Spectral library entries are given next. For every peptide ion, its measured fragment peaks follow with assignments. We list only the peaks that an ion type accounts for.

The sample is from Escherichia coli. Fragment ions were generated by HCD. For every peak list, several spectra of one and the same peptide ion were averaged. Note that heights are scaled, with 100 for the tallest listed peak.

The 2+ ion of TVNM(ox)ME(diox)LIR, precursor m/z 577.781
(173.129 100%) a(2)
(175.119 36%) y(1)
(201.123 24%) b(2)
(288.203 12%) y(2)
(298.139 13%) b(3)-17
(315.166 54%) b(3)
(338.182 8%) y(5)-18^2+
(477.722 16%) y(7)^2+
(693.359 13%) y(5)
(840.395 10%) y(6)
(890.440 38%) y(7)-64
(954.438 45%) y(7)
Assignment confidence: 95%